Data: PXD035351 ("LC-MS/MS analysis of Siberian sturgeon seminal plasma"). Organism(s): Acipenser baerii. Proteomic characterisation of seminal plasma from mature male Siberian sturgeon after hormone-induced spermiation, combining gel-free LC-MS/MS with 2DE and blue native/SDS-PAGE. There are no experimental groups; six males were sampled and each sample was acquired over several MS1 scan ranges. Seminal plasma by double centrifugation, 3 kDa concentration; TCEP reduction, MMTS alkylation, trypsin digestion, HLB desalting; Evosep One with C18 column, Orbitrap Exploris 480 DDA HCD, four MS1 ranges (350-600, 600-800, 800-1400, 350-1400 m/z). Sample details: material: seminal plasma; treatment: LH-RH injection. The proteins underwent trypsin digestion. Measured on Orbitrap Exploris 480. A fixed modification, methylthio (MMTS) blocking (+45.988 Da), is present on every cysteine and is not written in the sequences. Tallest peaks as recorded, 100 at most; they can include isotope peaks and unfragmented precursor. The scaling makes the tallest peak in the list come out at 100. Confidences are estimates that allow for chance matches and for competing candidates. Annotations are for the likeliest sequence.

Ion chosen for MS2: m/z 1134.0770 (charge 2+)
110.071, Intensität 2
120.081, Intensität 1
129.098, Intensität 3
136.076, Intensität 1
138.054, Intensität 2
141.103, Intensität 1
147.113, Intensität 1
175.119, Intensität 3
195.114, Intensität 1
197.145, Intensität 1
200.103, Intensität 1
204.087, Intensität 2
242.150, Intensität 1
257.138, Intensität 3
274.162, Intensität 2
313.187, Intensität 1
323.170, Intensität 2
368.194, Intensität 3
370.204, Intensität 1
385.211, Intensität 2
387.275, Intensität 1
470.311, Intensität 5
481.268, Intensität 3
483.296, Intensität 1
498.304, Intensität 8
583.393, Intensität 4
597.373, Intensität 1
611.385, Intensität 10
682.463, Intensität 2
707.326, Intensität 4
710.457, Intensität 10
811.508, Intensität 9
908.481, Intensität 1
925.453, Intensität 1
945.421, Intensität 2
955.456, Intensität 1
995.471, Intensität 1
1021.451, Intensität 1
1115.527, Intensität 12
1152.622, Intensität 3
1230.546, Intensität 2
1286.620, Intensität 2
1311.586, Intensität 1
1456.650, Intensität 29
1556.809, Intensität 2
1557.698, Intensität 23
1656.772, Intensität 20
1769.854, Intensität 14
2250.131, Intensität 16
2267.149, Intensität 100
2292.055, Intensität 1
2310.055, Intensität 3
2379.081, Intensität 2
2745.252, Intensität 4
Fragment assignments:
175.119,y1
945.421,y7
1115.527,y9
1230.546,y10
1456.650,y12
1557.698,y13
1656.772,y14
1769.854,y15
498.304,b5
611.385,b6
710.457,b7
811.508,b8
1152.622,b11
707.326,y5-H2O
368.194,b4-NH3
470.311,a5
583.393,a6
682.463,a7
2267.149,parent
200.103,internal AQ
242.150,internal QI
313.187,internal AQI
120.081,imm F
136.076,imm Y
First choice: KGAQIIVTPEDGIYGW(+15.99)SFNR
Confidence: very weak, 35%
Measured neutral mass: 2266.139 Da